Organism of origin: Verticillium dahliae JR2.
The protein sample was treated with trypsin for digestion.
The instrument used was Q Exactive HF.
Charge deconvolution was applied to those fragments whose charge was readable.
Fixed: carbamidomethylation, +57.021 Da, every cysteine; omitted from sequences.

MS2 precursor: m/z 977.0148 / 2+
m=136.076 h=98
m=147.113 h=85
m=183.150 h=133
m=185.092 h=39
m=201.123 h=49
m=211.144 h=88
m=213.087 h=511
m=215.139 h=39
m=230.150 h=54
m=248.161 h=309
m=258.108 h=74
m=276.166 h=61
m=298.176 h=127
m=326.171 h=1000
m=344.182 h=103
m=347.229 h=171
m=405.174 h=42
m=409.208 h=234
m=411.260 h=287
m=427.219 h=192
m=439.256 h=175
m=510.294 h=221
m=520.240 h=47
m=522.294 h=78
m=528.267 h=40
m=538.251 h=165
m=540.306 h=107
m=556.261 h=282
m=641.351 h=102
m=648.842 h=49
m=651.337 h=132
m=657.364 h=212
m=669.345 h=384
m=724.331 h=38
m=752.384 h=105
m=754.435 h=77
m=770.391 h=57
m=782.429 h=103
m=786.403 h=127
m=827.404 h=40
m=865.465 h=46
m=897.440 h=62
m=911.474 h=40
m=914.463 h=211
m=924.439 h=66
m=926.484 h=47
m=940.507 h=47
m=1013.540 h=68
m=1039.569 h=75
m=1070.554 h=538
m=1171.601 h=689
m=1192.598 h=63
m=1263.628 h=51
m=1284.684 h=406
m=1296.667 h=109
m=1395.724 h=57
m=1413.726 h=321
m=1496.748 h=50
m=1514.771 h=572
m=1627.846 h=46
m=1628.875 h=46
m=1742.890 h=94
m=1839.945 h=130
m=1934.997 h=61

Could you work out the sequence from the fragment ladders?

For the precursor at m/z 977.0148 in charge state 2+, the neutral mass is 1952.015 Da.

Starting from water plus a proton (19.018), the y series reads from the C-terminus:
y1 147.113: +128.095 = K
y2 248.161: +101.048 = T
y3 347.229: +99.068 = V
y4 510.294: +163.065 = Y
y5 657.364: +147.070 = F
y6 786.403: +129.039 = E
y7 914.463: +128.060 = Q
y8 1013.540: +99.077 = V
y9 1070.554: +57.014 = G
y10 1171.601: +101.047 = T
y11 1284.684: +113.083 = L/I
y12 1413.726: +129.042 = E
y13 1514.771: +101.045 = T
y14 1627.846: +113.075 = L/I
y15 1742.890: +115.044 = D
y16 1839.945: +97.055 = P
Remaining mass between the last y ion and MH+: 113.08 = L/I

b ladder, read from the N-terminal end, beginning with a proton (1.007):
b2 211.144: +210.137 = a gap that fits L/I + P (order open)
b3 326.171: +115.027 = D
b4 439.256: +113.085 = L/I
b5 540.306: +101.050 = T
b6 669.345: +129.039 = E
b7 782.429: +113.084 = L/I
b9 940.507: +158.078 = a gap that fits A + S, or G + T (order open)
b10 1039.569: +99.062 = V
b12 1296.667: +257.098 = a gap that fits A + W, or C(+57.02) + P, or E + Q (order open)

Record: peptide IPDITELTGVQEFYVTK, matched; mass 1952.014 Da, calculated. The mass differences alone cannot distinguish L from I.

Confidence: near certain
Peaks accounted for:
b3 326.171
y10 1171.601
y13 1514.771
y9 1070.554
int(PD) 213.087
y11 1284.684
b6 669.345
y12 1413.726
y2 248.161
a4 411.260
int(PDITE) 556.261
y4 510.294
y5 657.364
y7 914.463
int(PDIT) 427.219
b4 439.256
y3 347.229
a2 183.150
b6-H2O 651.337
y16 1839.945
y6 786.403
a3 298.176
b12 1296.667
b5 540.306
int(ITE) 344.182
b7 782.429
a6 641.351
imm Y 136.076
y15 1742.890
b2 211.144
y1 147.113
b5-H2O 522.294
a7 754.435
b10 1039.569
int(QE) 258.108
y8 1013.540
y7-NH3 897.440
y12-H2O 1395.724
y2-H2O 230.150
int(VT) 201.123
b9 940.507
y14 1627.846
b8-H2O 865.465
int(QEF) 405.174
y16-H2O 2+ 911.474
int(PD-CO) 185.092
int(IT) 215.139